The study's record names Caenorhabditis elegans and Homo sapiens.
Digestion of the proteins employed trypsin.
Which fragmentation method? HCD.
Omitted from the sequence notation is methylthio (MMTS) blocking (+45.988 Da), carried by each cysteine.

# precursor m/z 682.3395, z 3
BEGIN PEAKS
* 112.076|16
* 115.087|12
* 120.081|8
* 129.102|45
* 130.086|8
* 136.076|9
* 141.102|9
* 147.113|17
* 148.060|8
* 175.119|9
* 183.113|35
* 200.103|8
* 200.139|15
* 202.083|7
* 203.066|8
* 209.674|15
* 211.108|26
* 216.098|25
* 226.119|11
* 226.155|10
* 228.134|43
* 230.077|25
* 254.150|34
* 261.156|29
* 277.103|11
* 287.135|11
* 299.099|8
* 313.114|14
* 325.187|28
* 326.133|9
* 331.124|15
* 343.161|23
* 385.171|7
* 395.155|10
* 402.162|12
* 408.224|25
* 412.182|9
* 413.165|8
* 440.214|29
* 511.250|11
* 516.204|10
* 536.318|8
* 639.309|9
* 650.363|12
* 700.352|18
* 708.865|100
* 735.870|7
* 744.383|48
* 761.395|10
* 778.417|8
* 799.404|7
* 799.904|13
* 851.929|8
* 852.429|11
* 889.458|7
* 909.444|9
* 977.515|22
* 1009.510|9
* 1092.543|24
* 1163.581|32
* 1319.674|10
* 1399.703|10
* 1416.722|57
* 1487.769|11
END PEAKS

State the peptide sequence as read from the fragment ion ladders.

The precursor has m/z 682.3395 and charge 3+, which gives a neutral mass of 2043.997 Da.

y ions, from the C-terminus, starting at water plus a proton (19.018):
y1 147.113: +128.095 = K
y2 261.156: +114.043 = N
y3 408.224: +147.068 = F
y4 536.318: +128.094 = K
y5 650.363: +114.045 = N
y6 778.417: +128.054 = Q
y8 977.515: +199.098 = a gap that may be A + Q (this step gives no order)
y9 1092.543: +115.028 = D
y10 1163.581: +71.038 = A
y(n) 1319.674: +156.093 = a gap that may be R, or G + V (this step gives no order)
y(n) 1416.722: +97.048 = P
y(n) 1487.769: +71.047 = A
From: last y ion; to: whole peptide (MH+); difference: 557.23 = a gap, left open

Starting from a proton (1.007), the b series reads from the N-terminus:
b2 228.134: +227.127 = a gap that may be A + R, or L/I + N, or Q + V (this step gives no order)
b3 343.161: +115.027 = D

Given the precursor mass, the b ion at 343.161 and the y ion at 1487.769 break bonds that are 215.08 apart: a gap that may be N + T, or Q + S (this step gives no order)

These steps get as far as [gap 227.127]D[gap 215.08]AP[gap 156.093]AD[gap 199.098]QNKFNK, leaving the gaps open.

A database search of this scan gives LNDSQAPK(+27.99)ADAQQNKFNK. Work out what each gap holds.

227.127 = LN (calculated 227.127)
215.08 = SQ (calculated 215.091)
156.093 = K(+27.99) (calculated 156.090)
199.098 = AQ (calculated 199.096)
Total: 2043.997 Da calculated, 2043.997 Da from the precursor.

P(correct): 90%
Assigned peaks: [(120.081, "Imm-F"), (129.102, "y1-H2O"), (130.086, "y1-NH3"), (147.113, "y1"), (200.103, "int. QA"), (200.139, "a2"), (202.083, "int. ND-CO"), (203.066, "int. DS"), (211.108, "b2-NH3"), (216.098, "int. SQ"), (226.155, "int. PK(+27.99)-CO"), (228.134, "b2"), (230.077, "int. ND"), (254.150, "int. PK(+27.99)"), (261.156, "y2"), (287.135, "int. SQA"), (313.114, "int. DSQ-H2O"), (325.187, "int. APK(+27.99)"), (326.133, "b3-NH3"), (331.124, "int. DSQ"), (343.161, "b3"), (402.162, "int. DSQA"), (408.224, "y3"), (412.182, "b4-H2O"), (413.165, "b4-NH3"), (440.214, "int. PK(+27.99)AD"), (511.250, "int. PK(+27.99)ADA"), (536.318, "y4"), (639.309, "int. PK(+27.99)ADAQ"), (650.363, "y5"), (700.352, "y12-NH3++"), (708.865, "y12++"), (735.870, "y13-NH3++"), (744.383, "y13++"), (761.395, "y6-NH3"), (778.417, "y6"), (799.404, "y14-H2O++"), (799.904, "y14-NH3++"), (851.929, "y15++"), (852.429, "y15++ 13C"), (889.458, "y7-NH3"), (909.444, "y16++"), (977.515, "y8"), (1092.543, "y9"), (1163.581, "y10"), (1319.674, "y11"), (1399.703, "y12-NH3"), (1416.722, "y12"), (1487.769, "y13")]